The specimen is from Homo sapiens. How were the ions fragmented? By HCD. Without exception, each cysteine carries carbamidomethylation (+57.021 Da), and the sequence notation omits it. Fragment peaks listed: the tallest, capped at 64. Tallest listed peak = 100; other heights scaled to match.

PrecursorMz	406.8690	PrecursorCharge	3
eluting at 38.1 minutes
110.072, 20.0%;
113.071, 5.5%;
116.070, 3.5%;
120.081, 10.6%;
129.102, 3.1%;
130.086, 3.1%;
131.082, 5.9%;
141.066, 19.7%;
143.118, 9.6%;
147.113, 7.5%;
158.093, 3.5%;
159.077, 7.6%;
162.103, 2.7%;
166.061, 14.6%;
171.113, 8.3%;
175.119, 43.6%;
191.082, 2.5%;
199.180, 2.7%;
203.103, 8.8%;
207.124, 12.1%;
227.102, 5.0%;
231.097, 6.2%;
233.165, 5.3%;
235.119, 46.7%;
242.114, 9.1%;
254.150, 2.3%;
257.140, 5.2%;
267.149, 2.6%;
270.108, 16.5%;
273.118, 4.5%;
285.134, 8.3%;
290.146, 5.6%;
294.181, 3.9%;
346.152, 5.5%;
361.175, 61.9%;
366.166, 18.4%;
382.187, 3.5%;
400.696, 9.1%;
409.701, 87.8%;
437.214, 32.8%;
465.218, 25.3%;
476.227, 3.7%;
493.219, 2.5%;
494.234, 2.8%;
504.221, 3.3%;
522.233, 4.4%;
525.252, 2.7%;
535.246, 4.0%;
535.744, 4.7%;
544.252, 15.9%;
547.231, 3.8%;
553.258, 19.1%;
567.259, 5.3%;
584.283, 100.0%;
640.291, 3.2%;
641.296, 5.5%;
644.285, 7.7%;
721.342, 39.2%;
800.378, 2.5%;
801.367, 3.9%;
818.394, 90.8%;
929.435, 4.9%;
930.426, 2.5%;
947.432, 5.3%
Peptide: LGTEPHFFDR
Reliability: 99%
Modified residues: none; Chemical formula: C56H79N15O16; Precursor error: +1.8 ppm; Bonds covered: 9 of 9; Protein: Heparan sulfate glucosamine 3-O-sulfotransferase 2 (HS3ST2, Q9Y278); Position in protein: 143-152; Measured neutral mass: 1217.585 Da
Interpreted peaks:
  110.072 H immonium
  120.081 F immonium
  131.082 int GT-CO
  141.066 int GT-H2O
  143.118 a2
  158.093 y1-NH3
  159.077 int GT
  171.113 b2
  175.119 y1
  203.103 int TE-CO
  207.124 int PH-CO
  227.102 int EP
  231.097 int TE
  235.119 int PH
  254.150 b3-H2O
  257.140 int HF-CO
  273.118 y2-NH3
  285.134 int HF
  290.146 y2
  361.175 y5++
  382.187 int PHF
  400.696 y6-H2O++
  409.701 y6++
  437.214 y3
  465.218 y7-H2O++
  544.252 y9-H2O++
  547.231 int HFFD
  553.258 y9++
  567.259 y4-NH3
  584.283 y4
  644.285 int PHFFD
  721.342 y5
  800.378 y6-H2O
  801.367 y6-NH3
  818.394 y6
  947.432 y7